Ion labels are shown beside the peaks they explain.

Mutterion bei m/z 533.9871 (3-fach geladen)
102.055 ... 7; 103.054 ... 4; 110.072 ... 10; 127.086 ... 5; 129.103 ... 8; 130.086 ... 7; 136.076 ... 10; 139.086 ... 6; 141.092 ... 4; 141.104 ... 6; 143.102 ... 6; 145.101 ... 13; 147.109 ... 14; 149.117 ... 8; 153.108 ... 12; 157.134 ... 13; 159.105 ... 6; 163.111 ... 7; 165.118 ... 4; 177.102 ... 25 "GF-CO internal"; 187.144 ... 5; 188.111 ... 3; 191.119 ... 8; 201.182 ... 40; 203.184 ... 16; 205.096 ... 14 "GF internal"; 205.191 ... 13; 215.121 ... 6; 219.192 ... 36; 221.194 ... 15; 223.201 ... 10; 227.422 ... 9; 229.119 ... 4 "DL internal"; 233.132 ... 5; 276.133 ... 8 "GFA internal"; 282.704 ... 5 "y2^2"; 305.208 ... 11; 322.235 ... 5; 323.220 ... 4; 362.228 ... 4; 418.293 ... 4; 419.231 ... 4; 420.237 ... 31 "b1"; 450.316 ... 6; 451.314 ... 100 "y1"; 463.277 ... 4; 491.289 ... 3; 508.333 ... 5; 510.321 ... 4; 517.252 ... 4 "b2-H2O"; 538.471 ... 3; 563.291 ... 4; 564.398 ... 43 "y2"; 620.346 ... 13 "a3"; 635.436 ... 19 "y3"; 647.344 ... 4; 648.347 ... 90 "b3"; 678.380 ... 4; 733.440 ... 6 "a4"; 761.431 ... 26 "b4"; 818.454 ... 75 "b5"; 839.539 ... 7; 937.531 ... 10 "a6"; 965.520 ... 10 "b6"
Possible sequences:
  (itraq8)-DDLLGFALK(itraq8) (99%)
Mods: an iTRAQ 8-plex tag on the N-terminus and an iTRAQ 8-plex tag on K9 | Molecular formula: C60[13C]14H122N16[15N]2O20 | Precursor error: -6.1 ppm | Intensity explained: 55% | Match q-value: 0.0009 | Stretches of unproven order: D2-L3

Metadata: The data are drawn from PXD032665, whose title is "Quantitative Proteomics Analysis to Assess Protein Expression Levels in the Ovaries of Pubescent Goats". Source species: Capra hircus. The protease here was trypsin. MS/MS acquired on Q Exactive HF.